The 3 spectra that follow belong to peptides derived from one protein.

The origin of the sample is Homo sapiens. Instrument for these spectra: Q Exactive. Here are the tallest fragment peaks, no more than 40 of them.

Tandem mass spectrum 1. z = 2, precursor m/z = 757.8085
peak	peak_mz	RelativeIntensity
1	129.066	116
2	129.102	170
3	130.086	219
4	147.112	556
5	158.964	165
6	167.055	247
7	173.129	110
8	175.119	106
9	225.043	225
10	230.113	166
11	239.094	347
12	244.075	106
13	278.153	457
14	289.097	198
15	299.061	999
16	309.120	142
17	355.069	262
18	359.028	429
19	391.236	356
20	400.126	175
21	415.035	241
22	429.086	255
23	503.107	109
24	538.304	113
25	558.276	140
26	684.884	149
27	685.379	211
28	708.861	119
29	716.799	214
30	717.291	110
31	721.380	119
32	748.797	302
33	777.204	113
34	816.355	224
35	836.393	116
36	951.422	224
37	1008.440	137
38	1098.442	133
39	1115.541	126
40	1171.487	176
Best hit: QC(cam)QM(ox)DDC(cam)GILMK [confident]
Peak identities:
mz,ion
147.112,y1
278.153,y2
391.236,y3
748.797,precursor-H2O 2+
951.422,y8
130.086,y1-NH3
289.097,b2
400.126,b3-NH3
129.102,y1-H2O
1098.442,y9
721.380,y6
836.393,y7
777.204,b6-NH3

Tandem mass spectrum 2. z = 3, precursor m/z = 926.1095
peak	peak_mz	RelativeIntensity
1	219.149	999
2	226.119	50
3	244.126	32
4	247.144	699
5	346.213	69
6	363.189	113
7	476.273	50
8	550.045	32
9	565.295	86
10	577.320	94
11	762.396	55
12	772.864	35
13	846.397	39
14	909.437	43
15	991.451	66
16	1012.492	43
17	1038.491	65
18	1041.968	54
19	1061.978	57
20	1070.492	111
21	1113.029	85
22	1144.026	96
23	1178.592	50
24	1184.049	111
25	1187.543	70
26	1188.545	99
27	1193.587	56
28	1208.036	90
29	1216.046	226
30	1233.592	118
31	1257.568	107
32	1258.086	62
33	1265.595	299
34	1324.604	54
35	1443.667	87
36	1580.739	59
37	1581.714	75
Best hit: FVVGSFGTC(cam)LQHSVSNFM(ox)NATLSEK [confident]
Peak identities:
mz,ion
219.149,a2
247.144,b2
1265.595,y23 2+
1216.046,y22 2+
1233.592,y23-CH4SO 2+
363.189,y3
1070.492,y19 2+
1184.049,y22-CH4SO 2+
1257.568,y11
1144.026,y20 2+
577.320,y5
1443.667,y13
1187.543,y21 2+
346.213,b3
991.451,y17 2+
1038.491,y9-H2O
1580.739,y14
1061.978,y19-NH3 2+
1193.587,y11-CH4SO
762.396,y7
1041.968,y18 2+
226.119,VGS-H2O internal
476.273,y4
909.437,y8
846.397,y15-NH3 2+
244.126,VGS internal

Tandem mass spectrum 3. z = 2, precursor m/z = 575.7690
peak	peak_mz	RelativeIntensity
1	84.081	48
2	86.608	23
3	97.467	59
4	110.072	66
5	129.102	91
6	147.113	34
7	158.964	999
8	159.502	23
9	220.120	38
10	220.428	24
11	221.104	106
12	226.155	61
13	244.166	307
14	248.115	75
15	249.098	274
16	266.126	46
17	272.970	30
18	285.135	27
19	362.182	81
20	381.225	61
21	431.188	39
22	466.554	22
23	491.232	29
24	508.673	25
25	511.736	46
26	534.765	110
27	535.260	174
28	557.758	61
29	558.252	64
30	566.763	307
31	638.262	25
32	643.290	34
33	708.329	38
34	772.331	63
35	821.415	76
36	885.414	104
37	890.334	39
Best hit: QHLEM(ox)DHPK [confident]
Peak identities:
mz,ion
244.166,y2
566.763,precursor-H2O 2+
249.098,b2-NH3
885.414,y7
129.102,y1-H2O
362.182,b3-NH3
821.415,y7-CH4SO
248.115,b2-H2O
110.072,imm. H
772.331,y6
381.225,y3
226.155,y2-H2O
84.081,imm. K-NH3
511.736,y8 2+
266.126,b2
708.329,y6-CH4SO
643.290,y5
147.113,y1
638.262,b5-NH3

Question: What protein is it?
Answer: Kinetochore-associated protein 1 (KNTC1, P50748).